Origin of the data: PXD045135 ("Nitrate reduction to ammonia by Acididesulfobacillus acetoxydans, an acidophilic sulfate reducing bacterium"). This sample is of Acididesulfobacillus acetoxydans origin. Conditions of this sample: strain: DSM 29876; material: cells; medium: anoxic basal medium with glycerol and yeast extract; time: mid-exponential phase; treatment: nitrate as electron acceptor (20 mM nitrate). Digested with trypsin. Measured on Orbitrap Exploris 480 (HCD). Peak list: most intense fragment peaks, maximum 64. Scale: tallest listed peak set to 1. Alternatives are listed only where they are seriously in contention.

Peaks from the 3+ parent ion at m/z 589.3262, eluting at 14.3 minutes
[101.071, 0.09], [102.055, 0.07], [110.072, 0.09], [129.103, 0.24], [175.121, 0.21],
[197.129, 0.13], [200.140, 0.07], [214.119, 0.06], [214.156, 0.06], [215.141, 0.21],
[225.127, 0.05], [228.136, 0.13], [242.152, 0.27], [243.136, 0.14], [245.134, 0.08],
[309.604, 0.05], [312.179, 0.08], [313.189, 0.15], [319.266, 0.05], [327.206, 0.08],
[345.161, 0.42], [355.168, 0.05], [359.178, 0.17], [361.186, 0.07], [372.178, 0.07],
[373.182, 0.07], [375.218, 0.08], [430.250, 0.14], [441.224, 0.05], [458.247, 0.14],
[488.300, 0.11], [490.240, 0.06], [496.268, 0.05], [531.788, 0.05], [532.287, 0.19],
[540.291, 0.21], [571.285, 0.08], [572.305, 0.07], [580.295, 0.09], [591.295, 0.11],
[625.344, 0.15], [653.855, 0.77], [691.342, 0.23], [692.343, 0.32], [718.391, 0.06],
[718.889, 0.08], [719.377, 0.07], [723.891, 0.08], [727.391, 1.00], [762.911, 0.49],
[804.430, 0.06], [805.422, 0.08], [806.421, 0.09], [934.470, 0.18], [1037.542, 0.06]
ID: AGLAFGGIPAGKREEHR - 99%
Molecular formula: C77H124N26O22
Monoisotopic mass: 1764.9383 Da
Precursor mass error: +10.4 ppm
Measured neutral mass: 1764.957 Da
Ion assignments: a2 (101.07) | E immonium (102.06) | H immonium (110.07) | y1 (175.12) | a3 (214.16) | int. GGI (228.14) | b3 (242.15) | y2 (312.18) | b4 (313.19) | y3 (441.22) | y9^2 (540.29) | y11^2 (625.34) | y12^2 (653.86) | y13-H2O^2 (718.39) | b15-H2O^2 (718.89) | b15-NH3^2 (719.38) | y13^2 (727.39) | y14^2 (762.91)